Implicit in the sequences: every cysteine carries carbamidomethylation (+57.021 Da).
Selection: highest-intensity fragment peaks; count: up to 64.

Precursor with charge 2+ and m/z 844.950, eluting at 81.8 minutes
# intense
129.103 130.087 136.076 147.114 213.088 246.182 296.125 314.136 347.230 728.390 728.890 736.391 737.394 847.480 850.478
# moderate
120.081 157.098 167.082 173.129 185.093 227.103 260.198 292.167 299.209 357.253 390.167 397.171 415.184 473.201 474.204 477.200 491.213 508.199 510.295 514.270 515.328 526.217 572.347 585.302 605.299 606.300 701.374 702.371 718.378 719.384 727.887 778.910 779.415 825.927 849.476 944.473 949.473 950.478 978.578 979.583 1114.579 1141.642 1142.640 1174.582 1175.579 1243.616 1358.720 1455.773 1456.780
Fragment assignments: 147.114 is y1+ +K; 260.198 is y2+ +I; 347.230 is y3+ +S; 572.347 is y6+ +GPA; 944.473 is y9+ +DEQ; 1114.579 is y11+ +GI; 1243.616 is y12+ +E; 299.209 is b3+ +KGL; 1174.582 is b11+; 129.103 is y1-H2O+; 130.087 is y1-NH3+; 415.184 is internal-EGID; 120.081 is immonium F; 1175.579 is b11+ iso1
Possible peptides:
1. KGLFEGIDEQGPASIK, almost certain
Modifications: none; Formula: C75H121N19O25; Cleavages seen: 9 of 15; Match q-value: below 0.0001; Species: Candida albicans; Precursor neutral mass: 1687.885 Da

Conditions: Material from Candida albicans was analysed. Recorded for this sample: material: isolated mitochondria; extract: FASP trypsin digest. Proteolysis: trypsin. Spectra from LTQ Orbitrap Elite, fragmentation method HCD.